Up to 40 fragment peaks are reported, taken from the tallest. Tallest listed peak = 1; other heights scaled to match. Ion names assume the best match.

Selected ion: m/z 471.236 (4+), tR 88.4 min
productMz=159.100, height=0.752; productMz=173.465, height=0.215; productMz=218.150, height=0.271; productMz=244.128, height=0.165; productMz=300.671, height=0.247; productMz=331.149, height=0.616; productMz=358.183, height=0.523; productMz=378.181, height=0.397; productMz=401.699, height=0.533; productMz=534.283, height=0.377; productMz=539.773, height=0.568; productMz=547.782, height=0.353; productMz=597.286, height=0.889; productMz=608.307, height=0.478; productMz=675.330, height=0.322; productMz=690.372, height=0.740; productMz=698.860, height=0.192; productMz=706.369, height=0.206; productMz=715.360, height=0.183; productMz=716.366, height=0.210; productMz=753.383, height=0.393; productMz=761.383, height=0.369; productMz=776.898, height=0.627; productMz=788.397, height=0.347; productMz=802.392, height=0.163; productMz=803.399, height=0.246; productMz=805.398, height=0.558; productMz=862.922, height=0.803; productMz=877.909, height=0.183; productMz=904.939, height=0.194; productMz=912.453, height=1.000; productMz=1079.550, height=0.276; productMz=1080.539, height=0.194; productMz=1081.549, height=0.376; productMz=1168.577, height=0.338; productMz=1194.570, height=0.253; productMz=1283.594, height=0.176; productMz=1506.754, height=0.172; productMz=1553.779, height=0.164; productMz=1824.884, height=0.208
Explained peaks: [(159.100, "z1"), (331.149, "z3"), (244.128, "z4^2"), (300.671, "z5^2"), (715.360, "z6"), (358.183, "z6^2"), (802.392, "z7"), (401.699, "z7^2"), (539.773, "z9^2"), (597.286, "z10^2"), (675.330, "z12^2"), (753.383, "z13^2"), (218.150, "c2"), (378.181, "c3"), (534.283, "c4"), (690.372, "c6"), (805.398, "c7"), (1081.549, "c9"), (1168.577, "c10"), (1283.594, "c11"), (776.898, "c13^2"), (862.922, "c15^2"), (716.366, "z6+H"), (803.399, "z7+H"), (1079.550, "z9+H"), (1194.570, "z10+H"), (1080.539, "c9-H")]
Putative IDs:
1) VTC(+57.02)RVGDLYSDLRDGR (almost certain, 99%)
Elemental formula: C77H128N26O27S; Calculated monoisotopic mass: 1880.9163 Da; Explained intensity: 73%; Bonds covered: 11 of 15; Protein match: Spectrin beta chain (Sptbn2, Q68FG2); Residues: 74-89; Organism: Mus musculus

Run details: Sample from Mus musculus. Experimental condition: run type: fraction series; strain: C57BL/6; material: hippocampus; extract: synaptosome fraction; treatment: DSSO cross-linking; fraction: SCX fraction 19. Proteins were subjected to digestion with trypsin. MS/MS on LTQ Orbitrap Elite, fragmentation by ETD.